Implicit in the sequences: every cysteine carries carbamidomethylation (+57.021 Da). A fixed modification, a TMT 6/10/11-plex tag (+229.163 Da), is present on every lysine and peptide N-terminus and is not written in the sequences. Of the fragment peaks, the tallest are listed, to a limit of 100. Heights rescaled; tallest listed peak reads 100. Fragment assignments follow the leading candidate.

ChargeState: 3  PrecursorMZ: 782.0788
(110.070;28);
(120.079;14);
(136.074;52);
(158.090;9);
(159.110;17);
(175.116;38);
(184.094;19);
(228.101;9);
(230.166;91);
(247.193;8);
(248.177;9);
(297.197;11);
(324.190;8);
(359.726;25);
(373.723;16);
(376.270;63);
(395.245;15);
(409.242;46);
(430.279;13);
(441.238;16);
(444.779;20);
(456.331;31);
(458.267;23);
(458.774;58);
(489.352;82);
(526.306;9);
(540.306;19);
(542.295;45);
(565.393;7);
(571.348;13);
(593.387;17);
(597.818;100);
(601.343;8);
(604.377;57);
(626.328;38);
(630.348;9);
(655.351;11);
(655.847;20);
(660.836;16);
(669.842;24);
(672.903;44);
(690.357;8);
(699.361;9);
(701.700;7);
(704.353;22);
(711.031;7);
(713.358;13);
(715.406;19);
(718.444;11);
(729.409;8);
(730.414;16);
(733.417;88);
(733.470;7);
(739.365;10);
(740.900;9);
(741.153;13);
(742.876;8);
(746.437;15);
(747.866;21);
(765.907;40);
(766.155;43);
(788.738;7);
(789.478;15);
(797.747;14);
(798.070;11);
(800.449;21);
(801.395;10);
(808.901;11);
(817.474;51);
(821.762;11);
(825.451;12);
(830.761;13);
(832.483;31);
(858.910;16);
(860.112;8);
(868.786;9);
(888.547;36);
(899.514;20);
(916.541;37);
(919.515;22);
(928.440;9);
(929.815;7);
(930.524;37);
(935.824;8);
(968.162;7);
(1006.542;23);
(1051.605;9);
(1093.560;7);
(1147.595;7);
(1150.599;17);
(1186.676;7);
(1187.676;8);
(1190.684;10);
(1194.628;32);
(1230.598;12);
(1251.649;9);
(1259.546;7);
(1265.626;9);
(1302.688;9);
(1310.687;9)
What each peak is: 376.270 y1; 489.352 y2; 604.377 y3; 733.417 y4; 832.483 y5; 919.515 y6; 1006.542 y7; 1150.599 y9; 1265.626 y10; 324.190 b3²⁺; 746.437 b4; 373.723 b4²⁺; 817.474 b5; 409.242 b5²⁺; 916.541 b6; 458.774 b6²⁺; 540.306 b7²⁺; 1194.628 b8; 597.818 b8²⁺; 1251.649 b9; 626.328 b9²⁺; 669.842 b10²⁺; 713.358 b11²⁺; 928.440 b15²⁺; 715.406 y4-H2O; 630.348 b3-NH3; 729.409 b4-NH3; 800.449 b5-NH3; 899.514 b6-NH3; 660.836 b10-H2O²⁺; 704.353 b11-H2O²⁺; 747.866 b12-H2O²⁺; 718.444 a4; 789.478 a5; 888.547 a6; 120.079 imm(F); 136.074 imm(Y); 230.166 tag ion
Leading candidate: RNFVAVYDGSSSVEDLK
Chance of being right: 0.99
Mods: only the fixed ones; Precursor mass error: -14.1 ppm; Intensity explained: 57%; Cleavages seen: 14 of 16; Protein: Neuropilin and tolloid-like protein 1 (Neto1, Q8R4I7); Protein's organism: Mus musculus; Neutral mass: 2343.215 Da

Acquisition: The sample originates from Mus musculus. Recorded for this sample: run type: fraction series; material: striatum; mixed conditions: vehicle + L-dopa and sitagliptin + L-dopa; fraction: fraction 01. The proteins were cleaved with trypsin. The spectra come from Orbitrap Exploris 240, and fragmentation was by HCD.